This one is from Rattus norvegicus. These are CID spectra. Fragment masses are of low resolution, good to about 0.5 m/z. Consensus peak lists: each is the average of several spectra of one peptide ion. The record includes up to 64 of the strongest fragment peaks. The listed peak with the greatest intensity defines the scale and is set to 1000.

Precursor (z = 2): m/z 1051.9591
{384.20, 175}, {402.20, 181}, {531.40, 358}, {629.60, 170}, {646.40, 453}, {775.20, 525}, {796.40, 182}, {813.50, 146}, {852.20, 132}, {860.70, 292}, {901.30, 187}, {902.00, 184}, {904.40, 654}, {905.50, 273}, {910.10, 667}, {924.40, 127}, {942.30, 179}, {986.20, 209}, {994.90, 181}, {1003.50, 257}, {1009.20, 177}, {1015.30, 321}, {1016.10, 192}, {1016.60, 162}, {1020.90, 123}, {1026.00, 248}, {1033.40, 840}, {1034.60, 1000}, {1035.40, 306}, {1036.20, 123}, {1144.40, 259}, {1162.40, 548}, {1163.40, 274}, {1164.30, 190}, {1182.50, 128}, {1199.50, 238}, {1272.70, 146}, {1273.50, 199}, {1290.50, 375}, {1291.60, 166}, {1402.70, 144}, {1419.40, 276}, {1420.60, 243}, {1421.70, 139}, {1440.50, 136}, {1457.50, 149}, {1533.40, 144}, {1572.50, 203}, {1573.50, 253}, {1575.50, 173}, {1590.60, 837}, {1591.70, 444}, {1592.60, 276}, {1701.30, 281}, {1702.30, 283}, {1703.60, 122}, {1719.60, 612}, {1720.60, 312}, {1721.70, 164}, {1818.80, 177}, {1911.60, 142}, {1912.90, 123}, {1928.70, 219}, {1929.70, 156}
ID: NGLVEGNEQEEEEDEQVR 0.99
Molecular formula: C83H131N25O39
Monoisotopic mass: 2101.9036 Da
Intensity explained: 61%
Order taken from the database: G2-L3, G6-N7, Q16-V17
Fragment ions:
| m/z | ion |
|---|---|
| 402.20 | y3 |
| 531.40 | y4 |
| 646.40 | y5 |
| 775.20 | y6 |
| 904.40 | y7 |
| 1033.40 | y8 |
| 1162.40 | y9 |
| 1290.50 | y10 |
| 1419.40 | y11 |
| 1590.60 | y13 |
| 1719.60 | y14 |
| 1818.80 | y15 |
| 910.10 | y15++ |
| 994.90 | y17++ |
| 384.20 | b4 |
| 1199.50 | b11 |
| 1457.50 | b13 |
| 1572.50 | b14 |
| 1928.70 | b17 |
| 1144.40 | y9-H2O |
| 1273.50 | y10-NH3 |
| 1573.50 | y13-NH3 |
| 924.40 | b9-NH3 |
| 1182.50 | b11-NH3 |
| 1440.50 | b13-NH3 |
| 905.50 | y7 iso1 |
| 1163.40 | y9 iso1 |
| 1291.60 | y10 iso1 |
| 1420.60 | y11 iso1 |
| 1591.70 | y13 iso1 |
| 1720.60 | y14 iso1 |
| 1929.70 | b17 iso1 |